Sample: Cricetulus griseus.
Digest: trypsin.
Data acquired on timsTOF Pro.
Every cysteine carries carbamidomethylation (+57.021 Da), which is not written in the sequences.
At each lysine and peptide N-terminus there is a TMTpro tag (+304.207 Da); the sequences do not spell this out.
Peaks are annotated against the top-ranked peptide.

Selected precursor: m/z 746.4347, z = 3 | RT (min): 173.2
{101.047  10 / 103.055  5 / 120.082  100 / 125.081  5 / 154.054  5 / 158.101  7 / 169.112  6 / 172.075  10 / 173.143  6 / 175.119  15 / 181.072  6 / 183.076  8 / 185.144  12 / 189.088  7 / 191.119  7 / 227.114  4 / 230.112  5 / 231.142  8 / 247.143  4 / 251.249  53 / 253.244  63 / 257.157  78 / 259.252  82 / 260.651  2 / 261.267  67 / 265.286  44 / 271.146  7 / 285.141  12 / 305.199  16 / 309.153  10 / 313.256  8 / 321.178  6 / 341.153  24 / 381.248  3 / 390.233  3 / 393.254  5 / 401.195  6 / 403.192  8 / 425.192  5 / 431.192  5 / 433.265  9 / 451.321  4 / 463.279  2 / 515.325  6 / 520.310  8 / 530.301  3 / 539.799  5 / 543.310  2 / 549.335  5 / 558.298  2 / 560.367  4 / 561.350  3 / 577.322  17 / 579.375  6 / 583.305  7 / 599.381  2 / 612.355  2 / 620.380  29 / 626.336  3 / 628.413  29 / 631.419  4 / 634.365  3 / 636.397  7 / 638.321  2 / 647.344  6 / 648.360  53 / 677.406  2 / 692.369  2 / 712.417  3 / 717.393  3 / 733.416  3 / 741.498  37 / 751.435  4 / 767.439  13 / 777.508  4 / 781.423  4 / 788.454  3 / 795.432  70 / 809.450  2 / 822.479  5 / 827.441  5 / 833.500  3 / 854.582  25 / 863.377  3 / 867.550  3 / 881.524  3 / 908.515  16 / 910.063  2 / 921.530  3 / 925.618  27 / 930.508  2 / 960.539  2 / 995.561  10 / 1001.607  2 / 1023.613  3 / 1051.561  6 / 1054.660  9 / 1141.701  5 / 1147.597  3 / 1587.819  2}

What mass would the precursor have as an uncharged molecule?
2236.282 Da. Working: subtract the proton mass 1.00728 from the m/z, then multiply by 3.

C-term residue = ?
Residue: arginine (R).

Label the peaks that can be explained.
175.119 -> y1 | 515.325 -> y4 | 628.413 -> y5 | 741.498 -> y6 | 854.582 -> y7 | 925.618 -> y8 | 1054.660 -> y9 | 1141.701 -> y10 | 520.310 -> b2 | 577.322 -> b3 | 648.360 -> b4 | 795.432 -> b5 | 908.515 -> b6 | 257.157 -> y2-NH3 | 822.479 -> y15-NH3++ | 549.335 -> a3 | 767.439 -> a5 | 189.088 -> int ST | 120.082 -> F immonium

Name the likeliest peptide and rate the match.
  QSGAFLSTSEALILQLVR (0.99)

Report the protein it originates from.
Isochorismatase domain-containing protein 2A isoform X2 (LOC100767490, A0A9J7K9I8), residues 173 to 190.